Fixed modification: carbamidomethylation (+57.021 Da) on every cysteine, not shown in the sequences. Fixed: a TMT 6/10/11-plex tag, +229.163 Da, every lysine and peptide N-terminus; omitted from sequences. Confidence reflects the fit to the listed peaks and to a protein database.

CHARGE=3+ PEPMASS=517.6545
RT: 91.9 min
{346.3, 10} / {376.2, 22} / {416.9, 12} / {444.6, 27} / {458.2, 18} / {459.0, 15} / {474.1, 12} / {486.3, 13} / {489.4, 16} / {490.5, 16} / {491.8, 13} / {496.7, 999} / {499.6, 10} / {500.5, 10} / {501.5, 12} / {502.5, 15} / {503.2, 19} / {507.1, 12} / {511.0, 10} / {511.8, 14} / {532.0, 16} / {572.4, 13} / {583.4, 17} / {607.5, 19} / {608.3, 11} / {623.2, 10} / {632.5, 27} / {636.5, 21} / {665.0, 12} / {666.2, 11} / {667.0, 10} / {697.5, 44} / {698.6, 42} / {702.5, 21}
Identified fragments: 376.2 -> y1 +K; 636.5 -> y3 +M[Oxidation]I; 702.5 -> b4-NH3
Possible peptides:
* RIGYPVM[Oxidation]IK | 0.90
Modified residues: oxidation on M7
Theoretical neutral mass: 1549.9420 Da
Cleavages seen: 2 of 8
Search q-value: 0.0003
Protein match: Methylcrotonoyl-CoA carboxylase subunit alpha, mitochondrial (MCCC1, Q96RQ3)
Protein positions: 197-205
Taxon: Homo sapiens
Neutral mass: 1549.942 Da

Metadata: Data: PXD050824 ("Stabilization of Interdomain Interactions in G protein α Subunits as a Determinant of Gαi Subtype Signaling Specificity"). Sample from Homo sapiens. On-bead tryptic digestion of proximity-labeled proteins, TMT 11-plex labeling, high-pH reversed-phase fractionation into eight fractions; nanoLC C18 50 cm, Orbitrap Fusion with multinotch SPS-MS3 quantitation. Protease: trypsin. Fragmentation was carried out by CID, with Orbitrap Fusion as the instrument. MS2 resolution: low (0.5 m/z tolerance).